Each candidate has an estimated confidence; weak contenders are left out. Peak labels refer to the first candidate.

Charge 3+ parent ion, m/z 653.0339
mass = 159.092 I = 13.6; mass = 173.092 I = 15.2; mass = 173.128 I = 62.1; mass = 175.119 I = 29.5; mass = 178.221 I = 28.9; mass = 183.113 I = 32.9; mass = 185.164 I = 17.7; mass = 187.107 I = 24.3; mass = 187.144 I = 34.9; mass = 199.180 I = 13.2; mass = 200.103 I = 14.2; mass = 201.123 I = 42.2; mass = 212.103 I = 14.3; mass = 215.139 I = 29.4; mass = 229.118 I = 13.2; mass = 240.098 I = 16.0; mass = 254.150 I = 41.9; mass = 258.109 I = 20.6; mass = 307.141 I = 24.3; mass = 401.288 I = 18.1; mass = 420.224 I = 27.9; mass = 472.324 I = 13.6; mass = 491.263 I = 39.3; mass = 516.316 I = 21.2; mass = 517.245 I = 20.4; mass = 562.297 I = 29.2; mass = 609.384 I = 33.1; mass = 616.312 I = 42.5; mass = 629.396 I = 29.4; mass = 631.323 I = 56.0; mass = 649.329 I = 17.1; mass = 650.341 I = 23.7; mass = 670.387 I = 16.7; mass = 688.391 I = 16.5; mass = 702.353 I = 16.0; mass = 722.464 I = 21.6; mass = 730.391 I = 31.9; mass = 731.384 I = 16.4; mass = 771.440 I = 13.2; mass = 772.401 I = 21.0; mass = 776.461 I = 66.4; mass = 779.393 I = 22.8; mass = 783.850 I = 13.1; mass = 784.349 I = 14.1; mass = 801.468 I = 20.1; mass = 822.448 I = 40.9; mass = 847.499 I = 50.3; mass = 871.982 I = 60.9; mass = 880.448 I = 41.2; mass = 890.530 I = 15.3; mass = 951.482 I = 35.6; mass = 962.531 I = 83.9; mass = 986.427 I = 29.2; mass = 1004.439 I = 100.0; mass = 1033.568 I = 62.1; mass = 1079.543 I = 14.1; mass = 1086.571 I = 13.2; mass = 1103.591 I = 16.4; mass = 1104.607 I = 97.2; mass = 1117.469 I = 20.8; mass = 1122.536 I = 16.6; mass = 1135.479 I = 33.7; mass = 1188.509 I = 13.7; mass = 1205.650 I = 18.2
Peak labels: {"y1": 175.119, "y3": 401.288, "y4": 472.324, "y5": 609.384, "y6": 722.464, "y15++": 822.448, "y16++": 871.982, "b2": 215.139, "b11": 1122.536, "a2": 187.144}
Top hit: TLVTQNSGVEALIHAILR with a sodium ion in place of a proton (+21.982 Da); the site is not settled
Posterior probability: 0.40
Observed mass: 1956.080 Da

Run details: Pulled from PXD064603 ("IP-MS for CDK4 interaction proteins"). Sample: Homo sapiens. Experimental condition: strain: HEK-293T; material: cells; genotype: Flag empty vector; treatment: anti-Flag immunoprecipitation; time: 48 h after transfection; extract: Flag M2-agarose pull-down, SDS-PAGE. The protease here was trypsin. Which instrument and fragmentation? Orbitrap Fusion Lumos and HCD.